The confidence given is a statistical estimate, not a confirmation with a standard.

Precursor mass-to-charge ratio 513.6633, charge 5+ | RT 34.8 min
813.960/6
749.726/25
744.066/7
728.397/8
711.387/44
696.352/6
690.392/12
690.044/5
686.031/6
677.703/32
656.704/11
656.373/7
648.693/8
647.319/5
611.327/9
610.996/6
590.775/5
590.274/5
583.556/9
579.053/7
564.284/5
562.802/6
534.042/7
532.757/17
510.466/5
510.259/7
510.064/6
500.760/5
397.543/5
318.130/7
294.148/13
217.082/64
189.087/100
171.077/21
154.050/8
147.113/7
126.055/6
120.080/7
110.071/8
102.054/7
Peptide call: SETDTSLIRGLVLDHGARHPDM(ox)K, probability 0.99
Modified residues: oxidation on M22 | Elemental formula: C107H178N34O37S | Precursor error: -0.5 ppm | Share of listed intensity explained: 72% | Bonds covered: 11 of 22 | Protein's organism: Homo sapiens | Neutral mass: 2563.280 Da
Fragment ions: 102.054 [immonium E] | 110.071 [immonium H] | 147.113 [y1+] | 189.087 [a2+] | 217.082 [b2+] | 294.148 [y2+] | 318.130 [b3+] | 500.760 [y9-CH4SO++] | 510.064 [p-H2O^5] | 510.259 [p-NH3^5] | 532.757 [y9++] | 590.274 [y10++] | 590.775 [y10++ iso1] | 610.996 [y16+++] | 611.327 [y16+++ iso1] | 648.693 [y17+++] | 677.703 [y18+++] | 696.352 [y12++] | 711.387 [y19+++] | 749.726 [y20+++]

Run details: Sample source (organism): Homo sapiens. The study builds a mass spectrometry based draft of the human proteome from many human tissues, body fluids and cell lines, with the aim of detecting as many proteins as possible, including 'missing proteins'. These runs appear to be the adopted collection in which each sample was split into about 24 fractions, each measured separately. Peptides were generated by digestion with trypsin. Fragmented using HCD.